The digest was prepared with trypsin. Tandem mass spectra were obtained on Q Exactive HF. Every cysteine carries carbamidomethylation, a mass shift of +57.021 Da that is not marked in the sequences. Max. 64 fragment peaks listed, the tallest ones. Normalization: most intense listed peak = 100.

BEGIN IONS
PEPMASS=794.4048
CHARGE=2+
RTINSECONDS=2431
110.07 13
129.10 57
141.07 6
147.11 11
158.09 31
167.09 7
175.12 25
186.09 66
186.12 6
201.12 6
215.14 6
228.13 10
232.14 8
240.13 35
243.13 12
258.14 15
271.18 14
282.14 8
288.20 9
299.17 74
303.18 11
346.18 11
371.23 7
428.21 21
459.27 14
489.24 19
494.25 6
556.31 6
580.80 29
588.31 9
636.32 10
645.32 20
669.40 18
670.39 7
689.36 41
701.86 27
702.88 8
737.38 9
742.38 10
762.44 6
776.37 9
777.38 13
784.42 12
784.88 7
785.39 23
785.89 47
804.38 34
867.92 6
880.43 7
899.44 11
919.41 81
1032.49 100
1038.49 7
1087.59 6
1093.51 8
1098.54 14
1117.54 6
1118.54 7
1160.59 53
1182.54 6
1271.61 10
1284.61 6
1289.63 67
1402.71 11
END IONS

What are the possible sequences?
{"NAIEKLDDTELNGR": "99%"}

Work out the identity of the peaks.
{"y9": 1032.49, "y8": 919.41, "b3": 299.17, "y11": 1289.63, "b2": 186.09, "y10": 1160.59, "precursor-NH3^2": 785.89, "y6": 689.36, "int. EK-H2O": 240.13, "y7": 804.38, "a2": 158.09, "y10^2": 580.80, "y12^2": 701.86, "y1": 175.12, "precursor-H2O^2": 785.39, "b4": 428.21, "y11^2": 645.32, "b6": 669.40, "int. EK": 258.14, "y4": 459.27, "a3": 271.18, "b7": 784.42, "int. IE": 243.13, "y12": 1402.71, "b8": 899.44, "y3": 346.18, "int. LN": 228.13, "y11-H2O": 1271.61, "y11-H2O^2": 636.32, "y13^2": 737.38, "y5": 588.31, "b3-NH3": 282.14, "y2": 232.14, "int. IEK": 371.23, "b5": 556.31, "int. IE-CO": 215.14}